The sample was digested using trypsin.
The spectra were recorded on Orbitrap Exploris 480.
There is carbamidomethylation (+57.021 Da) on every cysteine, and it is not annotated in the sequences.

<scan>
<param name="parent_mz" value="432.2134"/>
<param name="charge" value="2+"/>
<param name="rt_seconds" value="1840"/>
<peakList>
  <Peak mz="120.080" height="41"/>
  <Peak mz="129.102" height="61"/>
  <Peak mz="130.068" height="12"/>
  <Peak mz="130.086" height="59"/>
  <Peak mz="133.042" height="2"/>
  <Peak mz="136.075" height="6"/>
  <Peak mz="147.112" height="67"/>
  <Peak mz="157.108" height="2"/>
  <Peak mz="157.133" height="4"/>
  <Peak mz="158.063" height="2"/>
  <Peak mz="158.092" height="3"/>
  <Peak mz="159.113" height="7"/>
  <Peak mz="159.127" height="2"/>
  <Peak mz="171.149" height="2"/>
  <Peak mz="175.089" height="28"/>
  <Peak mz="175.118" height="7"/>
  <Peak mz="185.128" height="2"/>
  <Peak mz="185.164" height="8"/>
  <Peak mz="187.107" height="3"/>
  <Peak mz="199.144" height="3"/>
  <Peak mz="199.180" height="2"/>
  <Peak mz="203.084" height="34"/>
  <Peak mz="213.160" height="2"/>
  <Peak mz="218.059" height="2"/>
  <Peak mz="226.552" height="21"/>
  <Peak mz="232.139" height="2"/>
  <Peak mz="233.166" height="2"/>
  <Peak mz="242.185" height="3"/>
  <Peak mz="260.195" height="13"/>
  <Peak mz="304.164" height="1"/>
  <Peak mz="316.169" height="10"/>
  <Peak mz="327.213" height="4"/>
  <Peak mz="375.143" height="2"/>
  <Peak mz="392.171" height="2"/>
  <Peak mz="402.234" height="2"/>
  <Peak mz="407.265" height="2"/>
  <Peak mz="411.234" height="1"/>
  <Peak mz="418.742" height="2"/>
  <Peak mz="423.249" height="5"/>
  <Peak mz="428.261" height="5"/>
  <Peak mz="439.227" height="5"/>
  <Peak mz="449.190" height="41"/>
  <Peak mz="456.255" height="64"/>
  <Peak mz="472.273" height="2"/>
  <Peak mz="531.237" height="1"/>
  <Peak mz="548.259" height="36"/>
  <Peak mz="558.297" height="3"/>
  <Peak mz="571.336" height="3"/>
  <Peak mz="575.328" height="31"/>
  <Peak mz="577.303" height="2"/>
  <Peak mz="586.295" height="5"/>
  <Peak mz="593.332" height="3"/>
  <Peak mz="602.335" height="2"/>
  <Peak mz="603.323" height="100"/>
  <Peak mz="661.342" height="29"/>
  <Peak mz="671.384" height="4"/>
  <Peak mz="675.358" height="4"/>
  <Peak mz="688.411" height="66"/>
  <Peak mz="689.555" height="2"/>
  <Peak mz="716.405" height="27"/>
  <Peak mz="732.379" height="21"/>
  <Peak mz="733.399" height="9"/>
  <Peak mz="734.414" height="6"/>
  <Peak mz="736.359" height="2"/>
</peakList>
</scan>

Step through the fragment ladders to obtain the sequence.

Precursor m/z = 432.2134, charge = 2+, neutral mass = 862.412 Da.

y series (read from the C-terminus; start 19.018, water plus a proton):
y1 175.118: +156.100 = R
y2 232.139: +57.021 = G
y3 392.171: +160.032 = C(+57.02)
y4 449.190: +57.019 = G
y5 548.259: +99.069 = V
y6 661.342: +113.083 = L/I
y7 732.379: +71.037 = A
Delta (MH+ - last y): 131.04 = M

Beginning at a proton (1.007), read the b ions from the N-terminus:
b2 203.084: +202.077 = possibly A + M, or D + S, or T + T (order not shown)
b3 316.169: +113.085 = L/I

The peptide comes out as MALVGCGR, calculated mass 862.415 Da. The mass differences alone cannot distinguish L from I.

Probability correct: 0.99
Fragment annotation: 133.042 = C(cam) immonium, 157.108 = y1-H2O, 158.092 = y1-NH3, 175.089 = a2, 175.118 = y1, 203.084 = b2, 232.139 = y2, 316.169 = b3, 375.143 = y3-NH3, 392.171 = y3, 449.190 = y4, 531.237 = y5-NH3, 548.259 = y5, 661.342 = y6, 732.379 = y7